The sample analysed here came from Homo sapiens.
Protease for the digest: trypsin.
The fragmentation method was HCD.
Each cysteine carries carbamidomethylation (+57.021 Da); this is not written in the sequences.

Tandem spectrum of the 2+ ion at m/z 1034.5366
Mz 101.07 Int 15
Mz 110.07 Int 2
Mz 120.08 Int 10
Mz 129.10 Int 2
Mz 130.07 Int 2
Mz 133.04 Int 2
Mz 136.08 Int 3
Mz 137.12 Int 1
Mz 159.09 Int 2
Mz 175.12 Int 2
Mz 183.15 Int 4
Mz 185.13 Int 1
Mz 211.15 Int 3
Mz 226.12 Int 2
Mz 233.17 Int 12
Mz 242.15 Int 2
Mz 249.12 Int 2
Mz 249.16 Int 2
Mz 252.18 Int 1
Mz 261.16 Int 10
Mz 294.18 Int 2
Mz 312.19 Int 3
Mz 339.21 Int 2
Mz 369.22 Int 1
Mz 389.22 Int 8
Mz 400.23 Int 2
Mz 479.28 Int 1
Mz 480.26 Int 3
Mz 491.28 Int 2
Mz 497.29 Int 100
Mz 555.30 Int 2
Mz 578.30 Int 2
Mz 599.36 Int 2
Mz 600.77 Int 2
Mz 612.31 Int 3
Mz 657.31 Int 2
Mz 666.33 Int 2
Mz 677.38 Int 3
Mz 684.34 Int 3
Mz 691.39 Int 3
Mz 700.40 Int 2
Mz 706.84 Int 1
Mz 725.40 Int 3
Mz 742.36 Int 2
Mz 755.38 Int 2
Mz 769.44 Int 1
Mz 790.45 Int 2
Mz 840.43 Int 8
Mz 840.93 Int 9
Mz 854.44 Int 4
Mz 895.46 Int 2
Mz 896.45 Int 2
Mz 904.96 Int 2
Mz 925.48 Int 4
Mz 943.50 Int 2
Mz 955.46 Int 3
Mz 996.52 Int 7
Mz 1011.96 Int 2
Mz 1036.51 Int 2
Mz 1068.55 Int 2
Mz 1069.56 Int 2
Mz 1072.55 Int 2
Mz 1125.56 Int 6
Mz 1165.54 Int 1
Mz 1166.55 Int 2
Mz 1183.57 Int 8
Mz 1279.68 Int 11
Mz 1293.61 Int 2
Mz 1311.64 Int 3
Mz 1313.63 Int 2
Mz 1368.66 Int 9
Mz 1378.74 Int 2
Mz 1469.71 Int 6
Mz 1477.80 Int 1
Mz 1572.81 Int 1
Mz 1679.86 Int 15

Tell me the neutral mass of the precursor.
Taking the proton mass 1.00728 off the m/z and then multiplying by 2 gives 2067.059 Da.

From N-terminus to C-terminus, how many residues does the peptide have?
Residues: 19.

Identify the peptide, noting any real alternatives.
FLQPLTGWEAAELDPPGAR, probability 99%

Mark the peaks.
{"imm Q": 101.07, "imm F": 120.08, "imm W": 159.09, "y1": 175.12, "int QP": 226.12, "a2": 233.17, "int LQ": 242.15, "b2": 261.16, "int PLT-18": 294.18, "int PLT": 312.19, "int LQP": 339.21, "int PLTG": 369.22, "b3": 389.22, "y4": 400.23, "y5-17": 480.26, "y5": 497.29, "int PLTGW": 555.30, "b5": 599.36, "y6": 612.31, "int PLTGWE": 684.34, "b6": 700.40, "y7": 725.40, "y16^2": 840.43, "y16^2 13C": 840.93, "y8": 854.44, "y9": 925.48, "y10": 996.52, "b9": 1072.55, "y11": 1125.56, "y12": 1311.64, "y13": 1368.66, "y14": 1469.71, "y16": 1679.86}
Probable co-eluting peptide: LPAYFVVPTPLPEENVQR/2 at m/z 1035.06, with b2 211.15, b6 691.39, b7 790.45, y11 1279.68, y12 1378.74